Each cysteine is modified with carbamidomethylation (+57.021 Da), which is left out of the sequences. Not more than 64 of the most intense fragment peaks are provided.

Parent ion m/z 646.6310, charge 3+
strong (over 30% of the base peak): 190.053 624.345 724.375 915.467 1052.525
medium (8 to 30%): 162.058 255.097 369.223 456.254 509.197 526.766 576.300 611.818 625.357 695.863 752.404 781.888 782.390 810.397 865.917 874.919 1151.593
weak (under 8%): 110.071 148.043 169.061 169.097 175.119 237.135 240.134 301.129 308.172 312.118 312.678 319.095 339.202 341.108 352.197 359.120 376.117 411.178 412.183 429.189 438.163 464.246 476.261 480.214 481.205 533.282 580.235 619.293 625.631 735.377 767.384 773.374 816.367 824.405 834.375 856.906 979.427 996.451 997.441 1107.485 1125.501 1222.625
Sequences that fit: {"(+43.01)-M(+15.99)EGNGPAAVHYQPASPPR": 0.90}
Error: -7.1 ppm; Explained intensity: 55%; Backbone bonds with an ion: 11 of 17; Observed mass: 1936.871 Da
Peak identities: {"imm H": 110.071, "internal-PA": 169.097, "y1": 175.119, "internal-VH": 237.135, "internal-PAA": 240.134, "internal-HY": 301.129, "internal-AVH": 308.172, "y6++": 312.678, "internal-PAAV": 339.202, "y3-NH3": 352.197, "y3": 369.223, "internal-HYQ": 429.189, "y4": 456.254, "internal-PAAVH": 476.261, "y9++": 526.766, "y10++": 576.300, "y11++": 611.818, "y6": 624.345, "y13++": 695.863, "y14++": 724.375, "y7-NH3": 735.377, "y7": 752.404, "y17-NH3++": 865.917, "y8": 915.467, "y9": 1052.525, "y10": 1151.593, "y11": 1222.625}

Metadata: The sample derives from Homo sapiens. Proteins were subjected to digestion with trypsin. Fragmentation by HCD.